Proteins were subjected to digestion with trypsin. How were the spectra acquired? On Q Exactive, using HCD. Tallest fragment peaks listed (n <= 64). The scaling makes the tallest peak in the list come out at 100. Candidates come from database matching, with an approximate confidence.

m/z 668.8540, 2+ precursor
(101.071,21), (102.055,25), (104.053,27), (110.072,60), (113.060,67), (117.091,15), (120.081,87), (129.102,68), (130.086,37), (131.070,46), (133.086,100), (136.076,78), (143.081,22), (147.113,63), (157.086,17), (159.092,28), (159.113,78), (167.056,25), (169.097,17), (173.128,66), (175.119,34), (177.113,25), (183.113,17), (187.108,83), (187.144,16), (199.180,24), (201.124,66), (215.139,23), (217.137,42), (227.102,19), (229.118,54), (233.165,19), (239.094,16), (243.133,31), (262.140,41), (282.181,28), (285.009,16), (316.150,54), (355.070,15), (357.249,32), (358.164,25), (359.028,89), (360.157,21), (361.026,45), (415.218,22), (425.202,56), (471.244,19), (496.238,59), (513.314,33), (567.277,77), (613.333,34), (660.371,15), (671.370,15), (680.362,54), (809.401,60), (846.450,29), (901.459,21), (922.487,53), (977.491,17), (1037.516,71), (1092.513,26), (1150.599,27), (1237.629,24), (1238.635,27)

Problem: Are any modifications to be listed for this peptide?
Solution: None.

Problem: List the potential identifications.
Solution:
#1 VSLDLEIAAYDK, 99%

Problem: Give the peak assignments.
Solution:
- y_1, 147.113
- y_2, 262.140
- y_3, 425.202
- y_4, 496.238
- y_5, 567.277
- y_6, 680.362
- y_7, 809.401
- y_8, 922.487
- y_9, 1037.516
- y_10, 1150.599
- y_11, 1237.629
- b_2, 187.108
- b_4, 415.218
- y_1-H2O, 129.102
- y_1-NH3, 130.086
- b_2-H2O, 169.097
- b_3-H2O, 282.181
- a_2, 159.113
- SLD internal, 316.150
- DLE internal, 358.164
- LDLE internal, 471.244
- imm E, 102.055
- imm Y, 136.076
- y_11 isotope, 1238.635

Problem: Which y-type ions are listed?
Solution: y1, y2, y3, y4, y5, y6, y7, y8, y9, y10 and y11.

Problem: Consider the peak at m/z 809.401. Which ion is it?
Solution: m/z 809.401 corresponds to y_7, i.e. the last 7 residues (EIAAYDK), charge 1+.